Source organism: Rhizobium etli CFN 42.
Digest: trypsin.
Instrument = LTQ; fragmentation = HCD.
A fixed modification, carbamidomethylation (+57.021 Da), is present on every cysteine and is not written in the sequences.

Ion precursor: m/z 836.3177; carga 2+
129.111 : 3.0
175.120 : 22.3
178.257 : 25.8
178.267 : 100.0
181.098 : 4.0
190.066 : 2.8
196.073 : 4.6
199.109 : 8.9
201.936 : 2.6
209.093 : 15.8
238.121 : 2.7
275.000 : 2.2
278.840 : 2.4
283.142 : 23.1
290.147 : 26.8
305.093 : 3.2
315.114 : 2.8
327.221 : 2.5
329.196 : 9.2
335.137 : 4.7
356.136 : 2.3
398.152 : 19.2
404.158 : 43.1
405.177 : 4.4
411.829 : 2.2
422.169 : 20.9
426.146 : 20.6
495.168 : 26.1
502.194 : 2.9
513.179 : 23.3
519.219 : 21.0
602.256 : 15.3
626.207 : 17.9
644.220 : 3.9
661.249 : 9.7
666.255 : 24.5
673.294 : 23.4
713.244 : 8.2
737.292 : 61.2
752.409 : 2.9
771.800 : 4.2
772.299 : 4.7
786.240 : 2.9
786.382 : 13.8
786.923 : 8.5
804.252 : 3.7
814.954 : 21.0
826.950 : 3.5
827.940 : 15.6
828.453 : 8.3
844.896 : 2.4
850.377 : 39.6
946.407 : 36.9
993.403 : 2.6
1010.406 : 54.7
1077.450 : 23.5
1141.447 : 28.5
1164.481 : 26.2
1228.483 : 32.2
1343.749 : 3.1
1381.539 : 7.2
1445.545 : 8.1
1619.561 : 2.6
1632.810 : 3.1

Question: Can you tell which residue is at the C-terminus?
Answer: It is arginine (R).

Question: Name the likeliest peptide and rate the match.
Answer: EPGCSMCLAM[Oxidation]NDDR (99%)

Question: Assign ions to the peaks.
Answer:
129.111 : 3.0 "?"
175.120 : 22.3 "y1"
178.257 : 25.8 "?"
178.267 : 100.0 "?"
181.098 : 4.0 "?"
190.066 : 2.8 "?"
196.073 : 4.6 "?"
199.109 : 8.9 "a2"
201.936 : 2.6 "?"
209.093 : 15.8 "b2-H2O"
238.121 : 2.7 "?"
275.000 : 2.2 "?"
278.840 : 2.4 "?"
283.142 : 23.1 "?"
290.147 : 26.8 "y2"
305.093 : 3.2 "int GCS"
315.114 : 2.8 "int PGC"
327.221 : 2.5 "?"
329.196 : 9.2 "?"
335.137 : 4.7 "?"
356.136 : 2.3 "?"
398.152 : 19.2 "?"
404.158 : 43.1 "?"
405.177 : 4.4 "y3"
411.829 : 2.2 "?"
422.169 : 20.9 "?"
426.146 : 20.6 "b4-H2O"
495.168 : 26.1 "?"
502.194 : 2.9 "y4-NH3"
513.179 : 23.3 "b5-H2O"
519.219 : 21.0 "y4"
602.256 : 15.3 "y5-CH4SO"
626.207 : 17.9 "?"
644.220 : 3.9 "b6-H2O"
661.249 : 9.7 "?"
666.255 : 24.5 "y5"
673.294 : 23.4 "y6-CH4SO"
713.244 : 8.2 "?"
737.292 : 61.2 "y6"
752.409 : 2.9 "?"
771.800 : 4.2 "y13++"
772.299 : 4.7 "y13++ M+1"
786.240 : 2.9 "?"
786.382 : 13.8 "y7-CH4SO"
786.923 : 8.5 "?"
804.252 : 3.7 "b7-H2O"
814.954 : 21.0 "?"
826.950 : 3.5 "?"
827.940 : 15.6 "?"
828.453 : 8.3 "?"
844.896 : 2.4 "?"
850.377 : 39.6 "y7"
946.407 : 36.9 "y8-CH4SO"
993.403 : 2.6 "?"
1010.406 : 54.7 "y8"
1077.450 : 23.5 "y9-CH4SO"
1141.447 : 28.5 "y9"
1164.481 : 26.2 "y10-CH4SO"
1228.483 : 32.2 "y10"
1343.749 : 3.1 "?"
1381.539 : 7.2 "y12-CH4SO"
1445.545 : 8.1 "y12"
1619.561 : 2.6 "?"
1632.810 : 3.1 "?"

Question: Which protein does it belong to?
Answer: 3-isopropylmalate dehydratase large subunit (leuC, Q2K376), residues 407 to 420.